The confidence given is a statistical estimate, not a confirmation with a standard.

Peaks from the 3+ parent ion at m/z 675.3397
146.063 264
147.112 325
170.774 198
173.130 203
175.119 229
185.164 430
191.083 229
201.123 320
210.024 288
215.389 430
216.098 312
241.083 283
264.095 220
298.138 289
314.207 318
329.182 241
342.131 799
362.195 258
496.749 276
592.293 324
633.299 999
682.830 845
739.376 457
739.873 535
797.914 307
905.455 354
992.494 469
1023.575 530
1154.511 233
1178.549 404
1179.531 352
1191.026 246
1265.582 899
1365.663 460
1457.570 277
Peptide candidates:
  MSQSIIVSGESGAGKTENTK: probable, 90%
Mods: none
Formula: C82H142N24O33S
Theoretical neutral mass: 2022.9892 Da
Mass error: +4.0 ppm
Share of listed intensity explained: 56%
Bonds covered: 9 of 19
Protein match: Unconventional myosin-VI (MYO6, Q9UM54)
Organism: Homo sapiens
Observed mass: 2022.997 Da
What each peak is: 147.11: y1, 362.20: y3, 592.29: y5, 905.46: y9, 992.49: y10, 496.75: y10^2+, 1178.55: y12, 1265.58: y13, 633.30: y13^2+, 682.83: y14^2+, 739.38: y15^2+, 191.08: a2, 201.12: int. SI, 216.10: int. SQ, 314.21: int. SII, 329.18: int. QSI, 739.87: y15^2+ iso1

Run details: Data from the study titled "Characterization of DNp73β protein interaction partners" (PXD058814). The sample was obtained from Homo sapiens. The protein sample was treated with trypsin for digestion. Measured on Q Exactive HF (HCD).